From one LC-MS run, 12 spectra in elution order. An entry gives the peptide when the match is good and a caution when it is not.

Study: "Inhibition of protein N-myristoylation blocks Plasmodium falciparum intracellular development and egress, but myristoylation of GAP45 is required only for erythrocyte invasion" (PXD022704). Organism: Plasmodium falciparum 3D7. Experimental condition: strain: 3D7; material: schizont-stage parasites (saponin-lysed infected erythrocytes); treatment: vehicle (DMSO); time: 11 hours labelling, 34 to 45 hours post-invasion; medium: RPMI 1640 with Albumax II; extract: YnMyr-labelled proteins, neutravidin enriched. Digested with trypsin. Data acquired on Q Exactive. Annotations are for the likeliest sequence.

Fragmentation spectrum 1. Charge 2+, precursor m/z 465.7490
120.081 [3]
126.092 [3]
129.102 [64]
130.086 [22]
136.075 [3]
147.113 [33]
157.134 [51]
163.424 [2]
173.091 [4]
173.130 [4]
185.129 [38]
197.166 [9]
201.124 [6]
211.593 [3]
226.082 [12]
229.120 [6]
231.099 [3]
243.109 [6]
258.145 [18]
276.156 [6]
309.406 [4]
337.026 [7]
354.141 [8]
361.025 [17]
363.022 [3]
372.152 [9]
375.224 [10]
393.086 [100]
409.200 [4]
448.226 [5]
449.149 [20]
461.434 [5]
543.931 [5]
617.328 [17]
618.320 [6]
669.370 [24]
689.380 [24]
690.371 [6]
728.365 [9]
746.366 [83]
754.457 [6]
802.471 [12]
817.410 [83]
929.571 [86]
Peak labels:
  147.113 y1 +K
  276.156 y2 +E
  375.224 y3 +V
  617.328 y5 +NQ
  746.366 y6 +E
  817.410 y7 +A
  185.129 b2 +LA
  129.102 y1-H2O
  130.086 y1-NH3
  258.145 y2-H2O
  728.365 y6-H2O
  157.134 a2
  201.124 int VE-CO
  229.120 int VE
  243.109 int NQ
  354.141 int ENQ-H2O
  372.152 int ENQ
Proposed sequence: LAENQVEK
ID confidence: 98%
Could also be: nothing close
Formula: C39H67N11O15; Precursor mass error: +1.8 ppm; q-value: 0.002; Observed mass: 929.483 Da

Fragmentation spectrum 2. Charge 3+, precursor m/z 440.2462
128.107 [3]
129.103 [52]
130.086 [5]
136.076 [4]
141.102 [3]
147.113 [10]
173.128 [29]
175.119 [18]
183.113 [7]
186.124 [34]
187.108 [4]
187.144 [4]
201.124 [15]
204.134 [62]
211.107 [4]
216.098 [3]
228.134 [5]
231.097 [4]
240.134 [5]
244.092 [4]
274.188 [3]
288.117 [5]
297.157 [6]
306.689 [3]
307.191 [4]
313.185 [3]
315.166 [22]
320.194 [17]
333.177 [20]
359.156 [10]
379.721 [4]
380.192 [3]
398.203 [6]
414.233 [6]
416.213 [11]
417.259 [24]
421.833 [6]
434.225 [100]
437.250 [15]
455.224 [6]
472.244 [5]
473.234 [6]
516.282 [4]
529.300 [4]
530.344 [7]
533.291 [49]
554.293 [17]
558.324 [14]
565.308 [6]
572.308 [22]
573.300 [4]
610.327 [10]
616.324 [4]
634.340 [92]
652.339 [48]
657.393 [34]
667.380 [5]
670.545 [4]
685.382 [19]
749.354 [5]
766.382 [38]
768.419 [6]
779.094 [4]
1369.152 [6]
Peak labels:
  147.113 y1 +K
  204.134 y2 +G
  333.177 y3 +E
  434.225 y4 +T
  533.291 y5 +V
  634.340 y6 +T
  610.327 y12 2+
  414.233 b4
  572.308 b6 +GT
  685.382 b7 +I
  130.086 y1-NH3
  186.124 y2-H2O
  187.108 y2-NH3
  315.166 y3-H2O
  416.213 y4-H2O
  616.324 y6-H2O
  573.300 y11-NH3 2+
  554.293 b6-H2O
  667.380 b7-H2O
  768.419 b8-H2O
  129.103 a2
  657.393 a7
  173.128 int TV-CO
  183.113 int TV-H2O
  201.124 int TV
  231.097 int TE
  288.117 int EGT
Proposed sequence: VGKEGTITVTEGK
ID confidence: 99%
Could also be: nothing close
Formula: C56H99N15O21; Precursor mass error: +2.1 ppm; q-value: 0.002; Observed mass: 1317.717 Da
Likely co-fragmented peptide: INSQYVR, charge 2, m/z 440.24; its peaks: y1 175.119, b2 228.134, y2 274.188, y3 437.250, y4 565.308, y5 652.339, y6 766.382

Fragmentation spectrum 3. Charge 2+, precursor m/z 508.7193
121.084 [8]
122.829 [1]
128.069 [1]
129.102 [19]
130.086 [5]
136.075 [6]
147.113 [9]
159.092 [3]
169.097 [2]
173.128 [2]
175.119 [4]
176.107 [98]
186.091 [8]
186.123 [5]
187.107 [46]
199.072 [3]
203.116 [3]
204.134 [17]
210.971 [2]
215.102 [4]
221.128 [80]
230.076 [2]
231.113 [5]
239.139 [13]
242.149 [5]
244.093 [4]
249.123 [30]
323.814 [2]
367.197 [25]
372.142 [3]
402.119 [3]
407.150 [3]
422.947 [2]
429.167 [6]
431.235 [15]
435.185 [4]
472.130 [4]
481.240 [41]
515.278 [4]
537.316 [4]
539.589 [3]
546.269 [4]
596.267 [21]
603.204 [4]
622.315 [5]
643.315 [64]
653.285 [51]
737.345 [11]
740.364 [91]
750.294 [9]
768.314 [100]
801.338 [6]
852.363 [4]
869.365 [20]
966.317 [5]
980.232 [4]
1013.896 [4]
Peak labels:
  147.113 y1 +K
  204.134 y2 +G
  367.197 y3 +Y
  481.240 y4 +N
  596.267 y5 +D
  129.102 y1-H2O
  130.086 y1-NH3
  186.123 y2-H2O
  187.107 y2-NH3
  136.075 imm Y
Proposed sequence: EQYDNYGK
ID confidence: 90%
Could also be: nothing close
Formula: C44H61N11O17; Precursor mass error: -0.6 ppm; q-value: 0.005; Observed mass: 1015.424 Da

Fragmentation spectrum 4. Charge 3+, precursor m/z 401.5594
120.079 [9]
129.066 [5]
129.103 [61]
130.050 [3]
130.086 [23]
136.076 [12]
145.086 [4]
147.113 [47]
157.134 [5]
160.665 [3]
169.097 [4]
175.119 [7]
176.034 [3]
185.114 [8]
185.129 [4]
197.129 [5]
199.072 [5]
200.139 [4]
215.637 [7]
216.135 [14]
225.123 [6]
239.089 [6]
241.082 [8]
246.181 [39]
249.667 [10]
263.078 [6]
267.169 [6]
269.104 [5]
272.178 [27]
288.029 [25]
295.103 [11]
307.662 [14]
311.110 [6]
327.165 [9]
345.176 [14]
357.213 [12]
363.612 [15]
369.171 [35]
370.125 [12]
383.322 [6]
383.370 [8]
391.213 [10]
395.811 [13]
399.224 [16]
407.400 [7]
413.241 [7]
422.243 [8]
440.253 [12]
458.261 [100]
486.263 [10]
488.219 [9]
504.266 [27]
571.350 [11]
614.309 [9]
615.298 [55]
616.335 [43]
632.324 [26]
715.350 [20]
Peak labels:
  147.113 y1 +K
  246.181 y2 +V
  504.266 y4 +EE
  632.324 y5 +Q
  216.135 b2 +SK
  345.176 b3 +E
  458.261 b4 +L
  571.350 b5 +I
  129.103 y1-H2O
  130.086 y1-NH3
  357.213 y3-H2O
  614.309 y5-H2O
  615.298 y5-NH3
  307.662 y5-H2O 2+
  327.165 b3-H2O
  440.253 b4-H2O
Proposed sequence: SKELIQEEVK
ID confidence: 98%
Could also be: nothing close
Formula: C52H91N13O19; Precursor mass error: +0.8 ppm; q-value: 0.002; Observed mass: 1201.656 Da

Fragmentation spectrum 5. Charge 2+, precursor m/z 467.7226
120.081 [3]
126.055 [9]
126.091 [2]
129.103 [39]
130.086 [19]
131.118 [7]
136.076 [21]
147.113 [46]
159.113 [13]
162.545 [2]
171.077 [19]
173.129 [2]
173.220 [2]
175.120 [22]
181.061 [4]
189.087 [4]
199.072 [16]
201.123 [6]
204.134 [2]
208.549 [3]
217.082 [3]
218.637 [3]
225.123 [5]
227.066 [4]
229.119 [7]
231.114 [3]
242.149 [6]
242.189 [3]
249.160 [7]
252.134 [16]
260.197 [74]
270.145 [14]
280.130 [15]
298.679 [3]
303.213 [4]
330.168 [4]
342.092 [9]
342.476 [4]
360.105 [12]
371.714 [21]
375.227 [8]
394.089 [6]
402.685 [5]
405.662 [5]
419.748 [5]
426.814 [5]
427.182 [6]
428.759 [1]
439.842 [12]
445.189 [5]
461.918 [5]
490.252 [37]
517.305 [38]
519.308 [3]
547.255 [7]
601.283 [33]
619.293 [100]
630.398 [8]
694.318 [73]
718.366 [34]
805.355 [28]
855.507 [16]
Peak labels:
  147.113 y1 +K
  260.197 y2 +I
  375.227 y3 +D
  490.252 y4 +D
  330.168 b3 +ELS
  445.189 b4 +D
  129.103 y1-H2O
  130.086 y1-NH3
  225.123 b2-H2O
  427.182 b4-H2O
Proposed sequence: ELSDDDIK
ID confidence: 70%
Could also be: ESLDDDIK 10%
Observed mass: 933.431 Da

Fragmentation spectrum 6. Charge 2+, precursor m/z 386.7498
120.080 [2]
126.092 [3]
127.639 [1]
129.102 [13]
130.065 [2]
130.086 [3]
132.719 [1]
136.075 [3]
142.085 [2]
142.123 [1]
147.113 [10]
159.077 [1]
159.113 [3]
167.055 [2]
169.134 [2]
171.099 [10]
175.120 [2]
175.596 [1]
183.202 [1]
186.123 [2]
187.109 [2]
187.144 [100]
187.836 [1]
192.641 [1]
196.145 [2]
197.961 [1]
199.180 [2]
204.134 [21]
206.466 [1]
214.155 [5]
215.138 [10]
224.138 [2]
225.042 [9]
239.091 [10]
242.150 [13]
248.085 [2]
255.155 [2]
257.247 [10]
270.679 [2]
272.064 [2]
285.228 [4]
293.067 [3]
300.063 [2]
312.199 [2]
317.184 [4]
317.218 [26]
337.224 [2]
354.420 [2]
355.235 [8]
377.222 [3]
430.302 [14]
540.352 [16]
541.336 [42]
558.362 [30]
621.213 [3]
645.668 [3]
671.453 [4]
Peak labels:
  147.113 y1 +K
  204.134 y2 +G
  317.218 y3 +L
  430.302 y4 +I
  558.362 y5 +Q
  215.138 b2 +TL
  129.102 y1-H2O
  130.086 y1-NH3
  186.123 y2-H2O
  187.109 y2-NH3
  541.336 y5-NH3
  187.144 a2
  214.155 int LQ-CO
  242.150 int LQ
  355.235 int LQI
Proposed sequence: TLQILGK
ID confidence: 95%
Could also be: nothing close
Formula: C35H65N9O10; Precursor mass error: -0.5 ppm; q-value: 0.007; Observed mass: 771.485 Da

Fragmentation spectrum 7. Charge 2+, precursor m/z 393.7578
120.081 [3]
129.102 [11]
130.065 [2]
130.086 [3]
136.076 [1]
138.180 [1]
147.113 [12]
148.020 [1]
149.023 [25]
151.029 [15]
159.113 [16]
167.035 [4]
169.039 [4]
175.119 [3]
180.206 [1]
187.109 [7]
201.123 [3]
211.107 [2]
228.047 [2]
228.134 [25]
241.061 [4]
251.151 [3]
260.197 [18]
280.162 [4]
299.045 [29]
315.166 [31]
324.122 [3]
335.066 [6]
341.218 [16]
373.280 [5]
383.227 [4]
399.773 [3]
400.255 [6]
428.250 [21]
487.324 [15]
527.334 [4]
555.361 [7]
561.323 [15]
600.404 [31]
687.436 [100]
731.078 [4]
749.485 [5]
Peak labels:
  147.113 y1 +K
  260.197 y2 +I
  373.280 y3 +I
  487.324 y4 +N
  600.404 y5 +L
  687.436 y6 +S
  187.109 b2 +VS
  129.102 y1-H2O
  130.086 y1-NH3
  159.113 a2
  201.123 int SL
  228.134 int LN
  315.166 int SLN
  341.218 int LNI
  428.250 int SLNI
Proposed sequence: VSLNIIK
ID confidence: 90%
Could also be: nothing close
Formula: C36H67N9O10; Precursor mass error: -0.1 ppm; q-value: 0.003; Observed mass: 785.501 Da

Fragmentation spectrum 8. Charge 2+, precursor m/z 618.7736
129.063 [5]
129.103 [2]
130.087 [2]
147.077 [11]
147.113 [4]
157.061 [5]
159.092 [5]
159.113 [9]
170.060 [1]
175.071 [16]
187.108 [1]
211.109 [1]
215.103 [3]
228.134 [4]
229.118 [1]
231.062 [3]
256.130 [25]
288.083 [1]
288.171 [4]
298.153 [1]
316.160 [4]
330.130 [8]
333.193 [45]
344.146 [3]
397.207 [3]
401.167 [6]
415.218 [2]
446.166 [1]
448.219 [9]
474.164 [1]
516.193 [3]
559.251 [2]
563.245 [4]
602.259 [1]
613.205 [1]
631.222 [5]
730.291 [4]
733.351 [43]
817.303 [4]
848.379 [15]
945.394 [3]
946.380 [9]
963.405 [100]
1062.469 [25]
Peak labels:
  147.113 y1 +K
  963.405 y7
  1062.469 y8 +V
  175.071 b2 +SS
  129.103 y1-H2O
  130.087 y1-NH3
  945.394 y7-H2O
  946.380 y7-NH3
  157.061 b2-H2O
  256.130 b3-H2O
  147.077 a2
  159.113 int SV-CO
  187.108 int SV
Proposed sequence: SSVYFDEFDK
ID confidence: 60%
Could also be: nothing close
Observed mass: 1235.533 Da
Likely co-fragmented peptide: SSVNDIGDDWK, charge 2, m/z 618.28; its peaks: y2 333.193, y3 448.219, y4 563.245, y6 733.351, y7 848.379

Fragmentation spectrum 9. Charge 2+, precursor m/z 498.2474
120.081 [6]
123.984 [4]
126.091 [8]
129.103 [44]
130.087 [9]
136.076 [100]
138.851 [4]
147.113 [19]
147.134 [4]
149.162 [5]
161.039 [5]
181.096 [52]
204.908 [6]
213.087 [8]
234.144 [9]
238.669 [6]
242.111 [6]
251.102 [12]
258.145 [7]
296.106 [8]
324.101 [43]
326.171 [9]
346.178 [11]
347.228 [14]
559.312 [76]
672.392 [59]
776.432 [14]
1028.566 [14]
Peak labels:
  147.113 y1 +K
  234.144 y2 +S
  347.228 y3 +I
  559.312 y5 +PD
  672.392 y6 +L
  324.101 b2 +YC(cam)
  129.103 y1-H2O
  130.087 y1-NH3
  296.106 a2
  213.087 int PD
  326.171 int LPD
  136.076 imm Y
Proposed sequence: YC(cam)LPDISK
ID confidence: 95%
Could also be: nothing close
Formula: C44H70N10O14S; Precursor mass error: +0.9 ppm; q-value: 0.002; Observed mass: 994.480 Da

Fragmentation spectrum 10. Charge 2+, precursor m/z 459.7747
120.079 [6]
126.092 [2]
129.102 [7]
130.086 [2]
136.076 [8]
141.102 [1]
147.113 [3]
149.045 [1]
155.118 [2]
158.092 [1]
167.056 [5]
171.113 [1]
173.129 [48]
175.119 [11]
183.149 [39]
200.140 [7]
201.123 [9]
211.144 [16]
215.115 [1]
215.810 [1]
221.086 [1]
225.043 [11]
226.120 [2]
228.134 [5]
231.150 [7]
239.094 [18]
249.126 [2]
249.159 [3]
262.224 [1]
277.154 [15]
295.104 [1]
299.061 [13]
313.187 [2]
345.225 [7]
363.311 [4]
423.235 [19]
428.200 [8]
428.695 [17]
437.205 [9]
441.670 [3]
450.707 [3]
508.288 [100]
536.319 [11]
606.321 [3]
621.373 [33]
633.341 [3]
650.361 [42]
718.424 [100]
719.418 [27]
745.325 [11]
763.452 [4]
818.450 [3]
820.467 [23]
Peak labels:
  175.119 y1 +R
  345.225 y3 +LG
  508.288 y4 +Y
  621.373 y5 +I
  718.424 y6 +P
  201.123 b2 +SI
  158.092 y1-NH3
  215.115 y2-NH3
  173.129 a2
  171.113 int LG
  183.149 int IP-CO
  211.144 int IP
  249.159 int IY-CO
  277.154 int IY
  136.076 imm Y
Proposed sequence: SIPIYLGR
ID confidence: 85%
Could also be: nothing close
Formula: C43H71N11O11; Precursor mass error: +1.5 ppm; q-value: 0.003; Observed mass: 917.535 Da

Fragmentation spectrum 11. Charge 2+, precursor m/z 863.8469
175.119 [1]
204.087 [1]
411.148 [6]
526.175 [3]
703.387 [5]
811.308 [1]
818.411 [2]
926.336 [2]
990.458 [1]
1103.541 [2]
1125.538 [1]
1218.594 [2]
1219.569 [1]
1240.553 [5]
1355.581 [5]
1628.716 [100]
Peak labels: none
Proposed sequence: unknown
Observed mass: 1725.679 Da

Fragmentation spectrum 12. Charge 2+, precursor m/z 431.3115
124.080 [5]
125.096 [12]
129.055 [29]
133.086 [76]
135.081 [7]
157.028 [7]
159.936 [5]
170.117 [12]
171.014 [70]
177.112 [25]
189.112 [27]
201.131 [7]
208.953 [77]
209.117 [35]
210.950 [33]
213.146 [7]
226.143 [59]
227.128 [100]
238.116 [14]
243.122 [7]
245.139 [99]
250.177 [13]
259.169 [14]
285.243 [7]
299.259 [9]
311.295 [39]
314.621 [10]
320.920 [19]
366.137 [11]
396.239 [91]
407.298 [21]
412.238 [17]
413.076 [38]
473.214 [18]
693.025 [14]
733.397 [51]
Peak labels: none
Proposed sequence: not identified
Observed mass: 860.608 Da